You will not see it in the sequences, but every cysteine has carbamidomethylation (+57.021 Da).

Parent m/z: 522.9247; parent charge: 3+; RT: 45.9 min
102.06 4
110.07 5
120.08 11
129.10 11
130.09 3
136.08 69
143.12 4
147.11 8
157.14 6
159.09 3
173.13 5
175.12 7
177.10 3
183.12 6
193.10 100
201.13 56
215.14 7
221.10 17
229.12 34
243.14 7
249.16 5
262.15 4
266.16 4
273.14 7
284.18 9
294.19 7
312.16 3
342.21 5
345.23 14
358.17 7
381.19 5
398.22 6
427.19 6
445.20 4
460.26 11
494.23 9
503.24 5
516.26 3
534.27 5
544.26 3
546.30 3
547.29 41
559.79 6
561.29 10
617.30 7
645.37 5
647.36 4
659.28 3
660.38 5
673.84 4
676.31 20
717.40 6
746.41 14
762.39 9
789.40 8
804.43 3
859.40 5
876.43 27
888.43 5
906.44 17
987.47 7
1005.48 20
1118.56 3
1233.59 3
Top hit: GYIDIESIDYNHK
P(correct): 99%
Alternative assignments: none
Elemental formula: C70H103N17O24; Precursor error: +10.3 ppm; Matched intensity: 71%; Bonds covered: 11 of 12; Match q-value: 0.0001; Protein match: Quaternary amine transport ATP-binding protein (RAK27_17090, A0AAW9JUZ1); Position in protein: 294-306
Fragment assignments: {"102.06": "E immonium", "110.07": "H immonium", "129.10": "y1-H2O", "130.09": "y1-NH3", "136.08": "Y immonium", "147.11": "y1", "173.13": "SI-CO internal", "183.12": "SI-H2O internal", "193.10": "a2", "201.13": "SI internal", "215.14": "IE-CO internal", "221.10": "b2", "229.12": "ID internal", "243.14": "IE internal", "266.16": "y2-H2O", "284.18": "y2", "342.21": "IDI internal", "358.17": "DIE internal", "381.19": "y3-NH3", "398.22": "y3", "445.20": "DIES internal", "494.23": "y8-H2O++", "503.24": "y8++", "544.26": "y4-NH3", "559.79": "y9++", "561.29": "y4", "617.30": "y10++", "659.28": "y5-NH3", "673.84": "y11++", "676.31": "y5", "789.40": "y6", "859.40": "y7-NH3", "876.43": "y7", "987.47": "y8-H2O", "1005.48": "y8", "1118.56": "y9", "1233.59": "y10"}
Likely co-fragmented peptide: ERFTLDSGLSDAVR [z=3] - y1 175.12, y3 345.23, y4 460.26, b4 534.27, y5 547.29, b5 647.36, y7 717.40, b6 762.39, y8 804.43, b8 906.44

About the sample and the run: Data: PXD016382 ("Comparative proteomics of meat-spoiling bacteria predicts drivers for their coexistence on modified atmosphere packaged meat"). The protein sample was treated with trypsin for digestion. Fragmentation was carried out by HCD, with Q Exactive HF-X as the instrument.